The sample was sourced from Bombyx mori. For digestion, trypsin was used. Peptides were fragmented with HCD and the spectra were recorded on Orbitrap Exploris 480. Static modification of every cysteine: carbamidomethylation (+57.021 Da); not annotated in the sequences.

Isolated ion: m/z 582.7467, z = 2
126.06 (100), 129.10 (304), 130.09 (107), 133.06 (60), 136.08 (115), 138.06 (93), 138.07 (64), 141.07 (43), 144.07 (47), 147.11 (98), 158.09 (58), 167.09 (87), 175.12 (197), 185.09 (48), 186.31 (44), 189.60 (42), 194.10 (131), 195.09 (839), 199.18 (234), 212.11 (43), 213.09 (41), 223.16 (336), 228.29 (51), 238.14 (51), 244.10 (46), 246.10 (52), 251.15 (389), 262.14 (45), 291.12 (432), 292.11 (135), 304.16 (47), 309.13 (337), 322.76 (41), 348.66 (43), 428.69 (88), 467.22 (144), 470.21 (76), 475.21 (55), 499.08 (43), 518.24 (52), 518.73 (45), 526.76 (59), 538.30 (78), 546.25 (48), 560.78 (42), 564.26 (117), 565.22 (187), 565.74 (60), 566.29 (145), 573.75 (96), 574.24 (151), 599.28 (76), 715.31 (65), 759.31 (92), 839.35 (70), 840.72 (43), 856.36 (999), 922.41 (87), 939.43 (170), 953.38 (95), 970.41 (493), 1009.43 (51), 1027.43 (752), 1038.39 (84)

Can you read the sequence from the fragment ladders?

Precursor (2+) at m/z 582.7467: neutral mass 1163.479 Da.

The y series is read from the C-terminus and starts from water plus a proton (19.018):
y1 175.12: +156.10 = R
y? 599.28: +424.16 = a stretch of undetermined residues
y? 759.31: +160.03 = C(+57.02)
y? 856.36: +97.05 = P
y? 970.41: +114.05 = N
y? 1027.43: +57.02 = G
Difference between MH+ and the last y ion: 137.06 = H

Series: b; read from: N-terminus; start: a proton (1.007):
b2 195.09: +194.08 = a gap that may be G + H (this step gives no order)
b3 309.13: +114.04 = N

Sequence with mass gaps: HGNPC(424.16 Da)R.

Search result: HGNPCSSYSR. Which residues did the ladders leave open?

- SSYS: calculated 424.159, observed 424.16
The whole peptide comes to 1163.478 Da, against 1163.479 measured.

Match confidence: 0.99
Identified fragments:
175.12 → y1
599.28 → y5
759.31 → y6
856.36 → y7
428.69 → y7(2+)
970.41 → y8
1027.43 → y9
195.09 → b2
309.13 → b3
158.09 → y1-NH3
953.38 → y8-NH3
291.12 → b3-H2O
292.11 → b3-NH3
167.09 → a2
136.08 → imm Y